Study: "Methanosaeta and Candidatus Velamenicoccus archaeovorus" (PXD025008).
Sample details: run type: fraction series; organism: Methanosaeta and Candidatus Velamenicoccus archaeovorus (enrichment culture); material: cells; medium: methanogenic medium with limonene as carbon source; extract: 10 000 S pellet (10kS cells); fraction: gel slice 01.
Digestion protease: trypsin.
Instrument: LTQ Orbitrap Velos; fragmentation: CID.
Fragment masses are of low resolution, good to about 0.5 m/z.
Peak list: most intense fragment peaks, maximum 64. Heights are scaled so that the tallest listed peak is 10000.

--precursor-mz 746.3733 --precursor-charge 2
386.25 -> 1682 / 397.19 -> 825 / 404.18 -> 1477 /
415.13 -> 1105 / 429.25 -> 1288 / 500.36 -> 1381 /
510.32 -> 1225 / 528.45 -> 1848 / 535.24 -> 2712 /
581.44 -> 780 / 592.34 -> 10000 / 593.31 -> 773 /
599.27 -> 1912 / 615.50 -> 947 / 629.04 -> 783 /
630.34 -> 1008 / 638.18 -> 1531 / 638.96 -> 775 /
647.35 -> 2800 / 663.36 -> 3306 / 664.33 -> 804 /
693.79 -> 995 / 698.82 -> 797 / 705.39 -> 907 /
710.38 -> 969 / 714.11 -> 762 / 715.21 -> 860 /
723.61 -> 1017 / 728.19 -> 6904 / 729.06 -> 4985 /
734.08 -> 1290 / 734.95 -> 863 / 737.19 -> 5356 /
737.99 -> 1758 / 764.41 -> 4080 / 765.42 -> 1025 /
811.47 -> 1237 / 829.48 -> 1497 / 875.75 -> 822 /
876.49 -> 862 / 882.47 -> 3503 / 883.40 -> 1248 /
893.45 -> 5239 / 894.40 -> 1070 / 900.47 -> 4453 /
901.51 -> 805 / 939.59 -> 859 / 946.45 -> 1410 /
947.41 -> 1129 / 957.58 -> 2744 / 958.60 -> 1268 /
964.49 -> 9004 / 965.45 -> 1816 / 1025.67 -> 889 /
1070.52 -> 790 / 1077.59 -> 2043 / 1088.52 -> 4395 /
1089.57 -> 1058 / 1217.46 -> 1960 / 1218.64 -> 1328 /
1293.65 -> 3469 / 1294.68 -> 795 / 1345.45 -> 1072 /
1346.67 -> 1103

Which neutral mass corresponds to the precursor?
1490.732 Da; that is (m/z − 1.00728) times 2.

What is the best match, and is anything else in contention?
- VVSEIAETAGMEQK	confident, 99%

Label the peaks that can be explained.
386.25 (y3-H2O) | 397.19 (b4-H2O) | 404.18 (y3) | 415.13 (b4) | 500.36 (a5) | 510.32 (b5-H2O) | 528.45 (b5) | 535.24 (y4) | 581.44 (b6-H2O) | 592.34 (y5) | 593.31 (y5+i) | 599.27 (b6) | 647.35 (y12^2) | 663.36 (y6) | 664.33 (y6+i) | 710.38 (b7-H2O) | 737.19 (precursor-H2O^2) | 764.41 (y7) | 765.42 (y7+i) | 811.47 (b8-H2O) | 829.48 (b8) | 882.47 (b9-H2O) | 883.40 (b9-H2O+i) | 893.45 (y8) | 894.40 (y8+i) | 900.47 (b9) | 901.51 (b9+i) | 939.59 (b10-H2O) | 946.45 (y9-H2O) | 957.58 (b10) | 958.60 (b10+i) | 964.49 (y9) | 965.45 (y9+i) | 1070.52 (b11-H2O) | 1077.59 (y10) | 1088.52 (b11) | 1089.57 (b11+i) | 1293.65 (y12) | 1294.68 (y12+i)

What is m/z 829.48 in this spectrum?
What appears at m/z 829.48 is b8, namely the first 8 residues (VVSEIAET), charge 1+.

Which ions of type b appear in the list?
b4, b5, b6, b8, b9, b10 and b11.

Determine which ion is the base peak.
m/z 592.34 is labelled y5, which refers to the last 5 residues (GMEQK), charge 1+.

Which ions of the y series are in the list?
y3, y4, y5, y6, y7, y8, y9, y10 and y12.